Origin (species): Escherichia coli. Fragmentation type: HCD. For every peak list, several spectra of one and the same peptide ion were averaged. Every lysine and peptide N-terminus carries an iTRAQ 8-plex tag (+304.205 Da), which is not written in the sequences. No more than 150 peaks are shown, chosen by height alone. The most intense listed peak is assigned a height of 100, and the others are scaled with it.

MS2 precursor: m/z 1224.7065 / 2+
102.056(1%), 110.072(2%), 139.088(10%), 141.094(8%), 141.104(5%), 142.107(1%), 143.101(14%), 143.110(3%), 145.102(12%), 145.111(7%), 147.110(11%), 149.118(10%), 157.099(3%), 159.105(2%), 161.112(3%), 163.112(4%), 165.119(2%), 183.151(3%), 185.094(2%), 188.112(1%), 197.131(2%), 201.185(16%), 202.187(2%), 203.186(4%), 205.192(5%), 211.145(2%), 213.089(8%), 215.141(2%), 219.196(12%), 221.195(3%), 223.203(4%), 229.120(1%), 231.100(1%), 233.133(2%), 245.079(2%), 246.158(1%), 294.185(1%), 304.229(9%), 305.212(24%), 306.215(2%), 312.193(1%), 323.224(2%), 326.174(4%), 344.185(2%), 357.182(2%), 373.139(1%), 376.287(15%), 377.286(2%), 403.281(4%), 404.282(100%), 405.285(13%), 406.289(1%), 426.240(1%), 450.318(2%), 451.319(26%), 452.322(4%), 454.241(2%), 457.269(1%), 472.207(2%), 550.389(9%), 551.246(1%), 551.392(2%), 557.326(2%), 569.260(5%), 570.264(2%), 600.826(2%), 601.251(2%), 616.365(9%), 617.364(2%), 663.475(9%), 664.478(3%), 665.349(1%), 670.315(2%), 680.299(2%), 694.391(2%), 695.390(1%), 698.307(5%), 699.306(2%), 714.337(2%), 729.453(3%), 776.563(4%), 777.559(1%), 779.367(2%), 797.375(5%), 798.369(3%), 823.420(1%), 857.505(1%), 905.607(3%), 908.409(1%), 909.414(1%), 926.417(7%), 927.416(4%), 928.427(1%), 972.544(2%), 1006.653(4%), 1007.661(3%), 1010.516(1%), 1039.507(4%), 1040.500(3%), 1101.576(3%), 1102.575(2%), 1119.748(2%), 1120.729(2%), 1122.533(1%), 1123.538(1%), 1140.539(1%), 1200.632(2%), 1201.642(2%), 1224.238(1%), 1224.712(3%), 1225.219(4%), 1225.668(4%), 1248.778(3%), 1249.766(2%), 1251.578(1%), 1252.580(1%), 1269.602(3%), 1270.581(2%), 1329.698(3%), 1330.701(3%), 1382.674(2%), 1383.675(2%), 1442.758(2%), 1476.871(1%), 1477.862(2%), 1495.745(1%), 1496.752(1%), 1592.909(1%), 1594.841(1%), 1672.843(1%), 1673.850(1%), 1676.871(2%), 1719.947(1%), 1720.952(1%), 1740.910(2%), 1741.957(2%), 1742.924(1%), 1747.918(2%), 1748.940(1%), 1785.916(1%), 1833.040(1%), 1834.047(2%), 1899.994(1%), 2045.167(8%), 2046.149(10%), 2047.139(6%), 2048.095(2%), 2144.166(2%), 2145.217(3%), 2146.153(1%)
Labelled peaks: [(451.319, "y(1) +K"), (550.389, "y(2) +V"), (663.475, "y(3) +L"), (776.563, "y(4) +I"), (905.607, "y(5) +E"), (1006.653, "y(6) +T"), (1119.748, "y(7) +I"), (1248.778, "y(8) +E"), (1476.871, "y(10) +EV"), (1719.947, "y(13) +GAD"), (1833.040, "y(14) +I"), (2045.167, "y(16) +PD"), (404.282, "b(1) +V"), (616.365, "b(3) +PD"), (729.453, "b(4) +I"), (857.505, "b(6) +GA"), (972.544, "b(7) +D"), (1101.576, "b(8) +E"), (1200.632, "b(9) +V"), (1329.698, "b(10) +E"), (1442.758, "b(11) +I"), (1672.843, "b(13) +TE"), (1785.916, "b(14) +I"), (376.287, "a(1)"), (1224.712, "parent++"), (185.094, "int. PD-CO"), (197.131, "int. IT-H2O"), (213.089, "int. PD"), (215.141, "int. IT"), (229.120, "int. DI"), (231.100, "int. TE"), (245.079, "int. DE"), (326.174, "int. PDI"), (344.185, "int. EIT"), (357.182, "int. DIGA"), (373.139, "int. GADE"), (457.269, "int. ITEI"), (569.260, "int. PDIGAD"), (102.056, "imm. E"), (305.212, "whole tag"), (306.215, "whole tag iso1"), (377.286, "a(1) iso1"), (405.285, "b(1) iso1"), (406.289, "b(1) iso2"), (452.322, "y(1) iso1"), (551.392, "y(2) iso1"), (570.264, "int. PDIGAD iso1"), (617.364, "b(3) iso1"), (664.478, "y(3) iso1"), (777.559, "y(4) iso1"), (1007.661, "y(6) iso1"), (1102.575, "b(8) iso1"), (1201.642, "b(9) iso1"), (1225.219, "parent++ iso1"), (1249.766, "y(8) iso1"), (1330.701, "b(10) iso1"), (1477.862, "y(10) iso1"), (1673.850, "b(13) iso1"), (1720.952, "y(13) iso1"), (1834.047, "y(14) iso1"), (2046.149, "y(16) iso1"), (2047.139, "y(16) iso2")]
Possible identities:
  VPDIGADEVEITEILVK, probability 99%
Elemental formula: C96[13C]14H186N24[15N]2O35 | Protein: Dihydrolipoyllysine-residue acetyltransferase component of pyruvate dehydrogenase complex (aceF, P06959) | Location: 7-23 | Organism: Escherichia coli | Residues the ladder does not order: P2-D3, G5-A6